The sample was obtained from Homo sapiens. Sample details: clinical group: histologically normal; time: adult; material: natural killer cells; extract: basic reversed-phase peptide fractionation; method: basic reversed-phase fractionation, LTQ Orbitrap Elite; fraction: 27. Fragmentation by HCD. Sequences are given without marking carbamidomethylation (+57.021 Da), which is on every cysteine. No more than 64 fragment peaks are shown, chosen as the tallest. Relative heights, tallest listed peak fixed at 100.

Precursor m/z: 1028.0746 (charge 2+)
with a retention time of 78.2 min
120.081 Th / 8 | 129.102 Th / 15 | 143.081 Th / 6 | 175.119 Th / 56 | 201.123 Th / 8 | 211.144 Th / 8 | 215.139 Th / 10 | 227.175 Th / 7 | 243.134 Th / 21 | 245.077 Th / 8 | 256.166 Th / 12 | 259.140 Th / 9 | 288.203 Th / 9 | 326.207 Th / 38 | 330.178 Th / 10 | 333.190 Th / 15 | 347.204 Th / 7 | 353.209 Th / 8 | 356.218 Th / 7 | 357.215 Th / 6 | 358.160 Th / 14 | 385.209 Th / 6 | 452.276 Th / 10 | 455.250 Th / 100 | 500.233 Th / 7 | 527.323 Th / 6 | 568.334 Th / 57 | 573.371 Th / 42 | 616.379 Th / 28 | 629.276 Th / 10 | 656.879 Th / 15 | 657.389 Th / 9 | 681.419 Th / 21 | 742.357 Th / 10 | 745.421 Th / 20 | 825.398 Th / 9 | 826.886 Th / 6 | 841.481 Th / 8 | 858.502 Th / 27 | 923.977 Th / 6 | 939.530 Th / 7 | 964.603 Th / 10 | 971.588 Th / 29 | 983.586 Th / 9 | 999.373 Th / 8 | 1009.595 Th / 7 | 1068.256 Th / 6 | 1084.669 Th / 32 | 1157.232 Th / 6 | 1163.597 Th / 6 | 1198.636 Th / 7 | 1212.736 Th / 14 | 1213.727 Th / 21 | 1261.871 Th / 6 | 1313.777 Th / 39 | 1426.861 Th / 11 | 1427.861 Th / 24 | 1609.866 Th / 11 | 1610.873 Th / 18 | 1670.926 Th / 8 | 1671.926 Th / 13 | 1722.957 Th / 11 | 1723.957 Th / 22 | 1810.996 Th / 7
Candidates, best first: {"AALEDELTQLILEGLISAR": "99%"}
Modifications: none; Explained intensity: 46%; Bond coverage: 15 of 18; Protein match: COP9 signalosome complex subunit 1 (GPS1, Q13098); Position in protein: 398-416; Organism: Homo sapiens; Neutral mass: 2054.135 Da; Order not shown by the fragments: G14-L15, S17-A18
Fragment matches: 143.08 b2, 175.12 y1, 256.17 b3, 333.19 y3, 356.22 int. ILE, 357.22 a4, 358.16 int. LED, 385.21 b4, 500.23 b5, 616.38 y6, 629.28 b6, 657.39 y12²⁺, 742.36 b7, 745.42 y7, 825.40 b8-H2O, 841.48 y8-NH3, 858.50 y8, 971.59 y9, 1084.67 y10, 1212.74 y11, 1313.78 y12, 1426.86 y13, 1609.87 b15, 1610.87 b15 13C, 1670.93 y15, 1671.93 y15 13C, 1722.96 b16, 1723.96 b16 13C